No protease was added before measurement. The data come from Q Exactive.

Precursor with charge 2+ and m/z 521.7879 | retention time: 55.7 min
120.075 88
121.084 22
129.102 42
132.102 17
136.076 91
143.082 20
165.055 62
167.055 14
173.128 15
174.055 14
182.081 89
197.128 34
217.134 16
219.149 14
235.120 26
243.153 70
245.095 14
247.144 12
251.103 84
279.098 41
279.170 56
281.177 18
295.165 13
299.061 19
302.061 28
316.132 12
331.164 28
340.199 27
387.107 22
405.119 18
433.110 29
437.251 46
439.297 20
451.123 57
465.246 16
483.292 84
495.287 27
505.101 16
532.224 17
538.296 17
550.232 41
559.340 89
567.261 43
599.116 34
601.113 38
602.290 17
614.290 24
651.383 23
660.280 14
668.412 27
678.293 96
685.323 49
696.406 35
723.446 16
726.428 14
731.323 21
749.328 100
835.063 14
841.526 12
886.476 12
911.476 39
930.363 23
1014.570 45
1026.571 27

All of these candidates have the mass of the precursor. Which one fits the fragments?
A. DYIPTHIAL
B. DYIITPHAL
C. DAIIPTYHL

It's B: DYIITPHAL.

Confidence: 99%
What each peak is:
m/z 132.102: y(1)
m/z 340.199: y(3)
m/z 437.251: y(4)
m/z 538.296: y(5)
m/z 651.383: y(6)
m/z 279.098: b(2)
m/z 251.103: a(2)
m/z 136.076: Y immonium
Another precursor seems to contribute: M[Oxidation]PASFQAIY [z=2] - y(1) 182.081, b(2) 245.095, y(2) 295.165, b(3) 316.132, b(5) 550.232, b(6) 678.293, b(7) 749.328